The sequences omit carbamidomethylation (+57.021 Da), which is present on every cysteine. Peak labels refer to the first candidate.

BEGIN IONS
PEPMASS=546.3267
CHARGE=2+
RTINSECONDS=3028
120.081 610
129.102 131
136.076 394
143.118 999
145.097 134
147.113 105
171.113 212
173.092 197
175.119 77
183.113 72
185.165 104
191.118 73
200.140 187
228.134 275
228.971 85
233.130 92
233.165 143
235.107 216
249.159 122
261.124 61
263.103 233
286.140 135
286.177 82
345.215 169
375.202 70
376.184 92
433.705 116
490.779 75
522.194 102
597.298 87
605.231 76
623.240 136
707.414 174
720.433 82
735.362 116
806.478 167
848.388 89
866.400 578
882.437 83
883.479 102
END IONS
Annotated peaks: y_1 +K at 147.113; y_7 at 707.414; y_8 +V at 806.478; b_2 +TA at 173.092; b_3 +I at 286.177; y_1-H2O at 129.102; a_2 at 145.097; imm. Y at 136.076
Sequences that fit:
1. TAIVGLGGYIK: probable, 90%
Molecular formula: C51H86N12O14
Monoisotopic mass: 1090.6386 Da
Mass error: +0.2 ppm
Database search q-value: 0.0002
Measured neutral mass: 1090.639 Da
Probably co-isolated: GIDFINIPGDHDTPK (3+, m/z 546.94): b_2 at 171.113; b_3 at 286.140; y_3 at 345.215; y_5 at 597.298; y_8 at 866.400

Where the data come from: Recorded for this sample: organism: Metallosphaera javensis; material: whole cells; treatment: none (host monoculture). The protein sample was treated with trypsin for digestion. Instrument: Orbitrap Exploris 480 (fragmentation by HCD).